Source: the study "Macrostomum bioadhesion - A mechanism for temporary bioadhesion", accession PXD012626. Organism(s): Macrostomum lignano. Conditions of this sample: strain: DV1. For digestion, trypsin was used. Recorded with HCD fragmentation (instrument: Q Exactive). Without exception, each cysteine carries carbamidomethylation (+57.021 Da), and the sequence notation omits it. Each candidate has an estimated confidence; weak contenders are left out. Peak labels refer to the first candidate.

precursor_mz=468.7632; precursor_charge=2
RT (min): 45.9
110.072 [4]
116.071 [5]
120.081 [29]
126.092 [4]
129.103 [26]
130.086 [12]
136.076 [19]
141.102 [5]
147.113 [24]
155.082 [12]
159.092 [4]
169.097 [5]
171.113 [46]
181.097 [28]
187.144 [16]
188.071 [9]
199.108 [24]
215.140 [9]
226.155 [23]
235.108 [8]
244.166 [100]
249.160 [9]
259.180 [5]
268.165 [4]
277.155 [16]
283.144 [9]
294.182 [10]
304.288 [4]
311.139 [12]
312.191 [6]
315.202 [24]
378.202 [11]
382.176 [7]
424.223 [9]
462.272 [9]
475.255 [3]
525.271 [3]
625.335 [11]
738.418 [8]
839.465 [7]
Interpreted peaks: 147.113 [y1+ +K], 244.166 [y2+ +P], 315.202 [y3+ +A], 462.272 [y4+ +F], 625.335 [y5+ +Y], 738.418 [y6+ +I], 839.465 [y7+ +T], 199.108 [b2+ +PT], 312.191 [b3+ +I], 475.255 [b4+ +Y], 129.103 [y1-H2O+], 130.086 [y1-NH3+], 226.155 [y2-H2O+], 181.097 [b2-H2O+], 294.182 [b3-H2O+], 171.113 [a2+], 141.102 [int AP-CO], 169.097 [int AP], 187.144 [int TI-CO], 215.140 [int TI], 249.160 [int IY-CO], 277.155 [int IY], 283.144 [int YF-CO], 311.139 [int YF], 378.202 [int TIY], 382.176 [int YFA], 424.223 [int IYF], 525.271 [int TIYF], 120.081 [F immonium], 136.076 [Y immonium]
Best hit: PTIYFAPK
Chance of being right: 0.99
Competing matches: none in contention
PTMs: none
Molecular formula: C47H69N9O11
Theoretical neutral mass: 935.5117 Da
Precursor error: +0.2 ppm
Intensity explained: 90%
Cleavages seen: 7 of 7
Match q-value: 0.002
Neutral mass: 935.512 Da
Peptide ends: one end was not made by the enzyme